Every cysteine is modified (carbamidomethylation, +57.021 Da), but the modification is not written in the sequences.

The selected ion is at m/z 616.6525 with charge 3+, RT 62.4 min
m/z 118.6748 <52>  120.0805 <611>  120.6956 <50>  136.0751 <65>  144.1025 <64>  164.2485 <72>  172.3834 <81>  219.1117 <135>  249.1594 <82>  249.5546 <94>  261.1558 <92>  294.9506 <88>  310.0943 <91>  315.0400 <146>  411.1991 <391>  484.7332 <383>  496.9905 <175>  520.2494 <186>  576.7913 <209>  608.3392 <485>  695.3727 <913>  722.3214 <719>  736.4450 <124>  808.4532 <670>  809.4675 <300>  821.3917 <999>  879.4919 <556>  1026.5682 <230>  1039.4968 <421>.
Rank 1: NHQDVAGVFALSSFLNK with an M+1 precursor
Assignment confidence: 0.90
Modifications: none | Formula: C83H127N23O25 | Calculated mass: 1845.9373 Da | Backbone bonds with an ion: 7 of 16 | From protein: Lysophospholipase-like protein 1 (LYPLAL1, Q5VWZ2) | Residues: 137-153 | Species: Homo sapiens | Neutral mass: 1846.936 Da (M+1 peak) | Order not shown by the fragments: N1-G7, S13-L15, N16-K17
Peak identities: 261.1558 = y_2, 608.3392 = y_5, 695.3727 = y_6, 808.4532 = y_7, 879.4919 = y_8, 1026.5682 = y_9, 722.3214 = b_7, 821.3917 = b_8, 411.1991 = b_8++, 484.7332 = b_9++, 1039.4968 = b_10, 520.2494 = b_10++, 576.7913 = b_11++, 219.1117 = internal FA, 120.0805 = immonium F

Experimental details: Sample organism: Homo sapiens. Proteolysis: trypsin. Precursor fragmentation: HCD.